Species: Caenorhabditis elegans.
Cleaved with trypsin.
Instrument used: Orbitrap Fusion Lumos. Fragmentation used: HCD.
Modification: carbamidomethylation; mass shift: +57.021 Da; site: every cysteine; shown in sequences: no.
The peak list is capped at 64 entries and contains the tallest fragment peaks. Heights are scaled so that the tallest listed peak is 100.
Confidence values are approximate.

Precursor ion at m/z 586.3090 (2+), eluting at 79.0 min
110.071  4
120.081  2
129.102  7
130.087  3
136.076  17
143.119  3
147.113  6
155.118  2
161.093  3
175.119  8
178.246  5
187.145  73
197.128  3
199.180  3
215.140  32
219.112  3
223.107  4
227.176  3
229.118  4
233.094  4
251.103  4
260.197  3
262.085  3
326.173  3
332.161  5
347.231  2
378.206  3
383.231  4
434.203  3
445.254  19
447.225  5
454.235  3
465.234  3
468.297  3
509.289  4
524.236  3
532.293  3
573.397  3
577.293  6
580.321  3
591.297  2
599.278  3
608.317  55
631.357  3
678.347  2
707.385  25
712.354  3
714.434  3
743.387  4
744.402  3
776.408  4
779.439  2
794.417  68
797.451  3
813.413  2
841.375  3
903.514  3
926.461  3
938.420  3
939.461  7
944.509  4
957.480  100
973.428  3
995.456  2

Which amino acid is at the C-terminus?
Arginine (R)

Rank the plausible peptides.
TLYSVYGNVR
Probability: 0.99

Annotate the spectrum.
175.119 y1 | 445.254 y4 | 608.317 y5 | 707.385 y6 | 794.417 y7 | 957.480 y8 | 215.140 b2 | 378.206 b3 | 465.234 b4 | 776.408 y7-H2O | 939.461 y8-H2O | 197.128 b2-H2O | 447.225 b4-H2O | 187.145 a2 | 223.107 int YS-CO | 233.094 int YS-H2O | 251.103 int YS | 434.203 int VYGN | 136.076 immonium Y

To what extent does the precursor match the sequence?
m/z (calc) = 586.3089; error = +0.1 ppm.

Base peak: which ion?
It is y8 at m/z 957.480: the last 8 residues (YSVYGNVR), charge 1+.

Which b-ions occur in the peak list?
b2, b3 and b4.

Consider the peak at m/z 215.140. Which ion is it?
mz=215.140; ion=b2; description=the first 2 residues (TL), charge 1+